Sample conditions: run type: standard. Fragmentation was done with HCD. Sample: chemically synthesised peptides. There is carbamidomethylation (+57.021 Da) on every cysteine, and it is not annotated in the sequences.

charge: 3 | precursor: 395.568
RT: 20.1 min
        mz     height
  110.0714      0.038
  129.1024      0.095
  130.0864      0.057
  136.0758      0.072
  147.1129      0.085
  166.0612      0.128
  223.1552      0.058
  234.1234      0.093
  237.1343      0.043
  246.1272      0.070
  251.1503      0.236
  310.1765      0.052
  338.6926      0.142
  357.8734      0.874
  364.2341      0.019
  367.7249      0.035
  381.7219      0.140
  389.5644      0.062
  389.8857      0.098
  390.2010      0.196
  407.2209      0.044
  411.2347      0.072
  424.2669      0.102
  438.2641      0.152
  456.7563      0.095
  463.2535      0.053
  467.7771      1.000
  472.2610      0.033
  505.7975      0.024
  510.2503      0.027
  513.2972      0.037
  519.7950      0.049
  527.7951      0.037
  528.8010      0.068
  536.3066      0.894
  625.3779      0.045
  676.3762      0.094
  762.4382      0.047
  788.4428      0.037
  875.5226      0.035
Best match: IHIRQNIYK
Probability: 99%
Modified residues: none; Calculated monoisotopic mass: 1183.6826 Da; Matched intensity: 74%; Bond coverage: 6 of 8; Precursor neutral mass: 1183.682 Da; Order not shown by the fragments: R4-N6
Annotated peaks: y1 147.1129, y2 310.1765, y6^2 411.2347, y7^2 467.7771, y8^2 536.3066, y8^3 357.8734, b2 251.1503, b3 364.2341, b6 762.4382, b6^2 381.7219, b7 875.5226, b7^2 438.2641, b8^2 519.7950, y1-18 129.1024, y1-17 130.0864, y8-17^2 527.7951, a2 223.1552, precursor-18^3 389.5644, immonium H 110.0714, immonium Y 136.0758